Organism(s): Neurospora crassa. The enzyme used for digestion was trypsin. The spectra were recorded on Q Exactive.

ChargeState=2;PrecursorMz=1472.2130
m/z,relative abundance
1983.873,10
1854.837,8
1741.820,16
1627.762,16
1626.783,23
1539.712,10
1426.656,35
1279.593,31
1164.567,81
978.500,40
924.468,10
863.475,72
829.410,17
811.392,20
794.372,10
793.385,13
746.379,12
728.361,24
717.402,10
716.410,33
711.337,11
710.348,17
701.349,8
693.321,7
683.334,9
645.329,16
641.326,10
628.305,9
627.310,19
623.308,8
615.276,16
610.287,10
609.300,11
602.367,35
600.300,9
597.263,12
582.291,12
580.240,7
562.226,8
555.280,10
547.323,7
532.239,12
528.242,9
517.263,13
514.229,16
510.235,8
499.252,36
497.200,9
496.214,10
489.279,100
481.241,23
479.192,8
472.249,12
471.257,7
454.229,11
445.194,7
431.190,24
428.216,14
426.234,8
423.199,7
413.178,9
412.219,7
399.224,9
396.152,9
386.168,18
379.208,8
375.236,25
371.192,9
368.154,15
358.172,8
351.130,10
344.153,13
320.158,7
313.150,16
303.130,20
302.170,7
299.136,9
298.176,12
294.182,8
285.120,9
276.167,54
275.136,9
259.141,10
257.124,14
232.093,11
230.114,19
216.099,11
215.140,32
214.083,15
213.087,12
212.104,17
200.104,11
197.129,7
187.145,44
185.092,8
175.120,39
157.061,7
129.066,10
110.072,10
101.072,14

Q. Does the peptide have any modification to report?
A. No reportable modification.

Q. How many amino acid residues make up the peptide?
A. Number of residues: 27.

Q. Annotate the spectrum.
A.
175.120,y_1 +R
276.167,y_2 +T
375.236,y_3 +V
489.279,y_4 +N
602.367,y_5 +I
716.410,y_6 +N
863.475,y_7 +F
978.500,y_8 +D
1164.567,y_10 +GE
1279.593,y_11 +D
1426.656,y_12 +F
1626.783,y_14 +SL
1741.820,y_15 +D
215.140,b_2 +TL
302.170,b_3 +S
517.263,b_6 +SGA
645.329,b_7 +Q
746.379,b_8 +T
259.141,y_2-NH3
472.249,y_4-NH3
197.129,b_2-H2O
371.192,b_4-H2O
428.216,b_5-H2O
499.252,b_6-H2O
627.310,b_7-H2O
628.305,b_7-NH3
728.361,b_8-H2O
829.410,b_9-H2O
187.145,a_2
129.066,int. GA
200.104,int. AQ
212.104,int. QT-H2O
214.083,int. SSG-H2O
216.099,int. SGA
230.114,int. QT
232.093,int. SSG
257.124,int. GAQ
303.130,int. SSGA
358.172,int. GAQT
445.194,int. EIDS
101.072,imm(Q)

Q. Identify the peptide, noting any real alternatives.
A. TLSSGAQTTIEIDSLFDGEDFNINVTR
Reliability: very strong, 99%